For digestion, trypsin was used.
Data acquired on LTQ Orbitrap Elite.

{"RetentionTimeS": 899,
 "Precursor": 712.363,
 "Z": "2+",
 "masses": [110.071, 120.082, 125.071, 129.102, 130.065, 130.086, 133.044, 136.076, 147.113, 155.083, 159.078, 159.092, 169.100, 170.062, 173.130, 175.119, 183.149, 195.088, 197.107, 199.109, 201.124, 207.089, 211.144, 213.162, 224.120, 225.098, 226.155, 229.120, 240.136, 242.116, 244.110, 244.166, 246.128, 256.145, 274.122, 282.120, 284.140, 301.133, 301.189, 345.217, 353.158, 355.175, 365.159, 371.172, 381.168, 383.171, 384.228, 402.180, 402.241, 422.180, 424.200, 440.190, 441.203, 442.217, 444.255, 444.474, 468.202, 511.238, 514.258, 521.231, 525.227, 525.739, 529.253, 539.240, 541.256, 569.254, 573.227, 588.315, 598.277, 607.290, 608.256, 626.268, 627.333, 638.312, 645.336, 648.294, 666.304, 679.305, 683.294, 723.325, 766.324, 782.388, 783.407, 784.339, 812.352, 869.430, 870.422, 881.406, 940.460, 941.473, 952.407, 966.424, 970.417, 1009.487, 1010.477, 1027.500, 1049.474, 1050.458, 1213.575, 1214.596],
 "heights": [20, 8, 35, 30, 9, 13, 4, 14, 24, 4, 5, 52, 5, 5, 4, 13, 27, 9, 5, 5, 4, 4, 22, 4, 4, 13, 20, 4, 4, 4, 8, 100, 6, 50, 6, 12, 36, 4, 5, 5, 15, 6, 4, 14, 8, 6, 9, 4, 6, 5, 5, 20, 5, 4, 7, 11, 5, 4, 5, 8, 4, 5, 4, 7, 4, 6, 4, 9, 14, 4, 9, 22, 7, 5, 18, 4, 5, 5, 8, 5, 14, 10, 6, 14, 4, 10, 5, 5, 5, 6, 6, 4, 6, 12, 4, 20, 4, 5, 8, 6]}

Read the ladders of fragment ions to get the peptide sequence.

Precursor (2+) at m/z 712.363: neutral mass 1422.711 Da.

y series | from C-terminus | start H2O + H+ (19.018):
y1 147.113: +128.095 = K
y2 244.166: +97.053 = P
y3 345.217: +101.051 = T
y4 402.241: +57.024 = G
y5 588.315: +186.074 = W
y6 645.336: +57.021 = G
y7 782.388: +137.052 = H
y8 869.430: +87.042 = S
y9 940.460: +71.030 = A
y10 1027.500: +87.040 = S
y11 1213.575: +186.075 = W
How far from the last y ion to MH+? 210.14 = possibly L/I + P

That gives <gap 210.14>WSASHGWGTPK; these steps do not settle the rest.

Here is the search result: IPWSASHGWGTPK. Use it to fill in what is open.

210.14 Da is IP, whose residues add up to 210.137.
The peptide's calculated mass is 1422.704 Da.

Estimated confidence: 99%
Ion assignments:
110.071,immonium H
129.102,y1-H2O
130.086,y1-NH3
147.113,y1
159.092,immonium W
183.149,a2
211.144,b2
226.155,y2-H2O
244.166,y2
282.120,SHG internal
345.217,y3
353.158,ASHG internal
371.172,PWS internal
381.168,HGW internal
383.171,SASH internal
384.228,y4-H2O
402.180,GWGT internal
402.241,y4
468.202,SHGW internal
514.258,y10++
588.315,y5
598.277,y11-H2O++
607.290,y11++
627.333,y6-H2O
645.336,y6
666.304,PWSASH internal
782.388,y7
869.430,y8
940.460,y9
1009.487,y10-H2O
1010.477,y10-NH3
1027.500,y10
1213.575,y11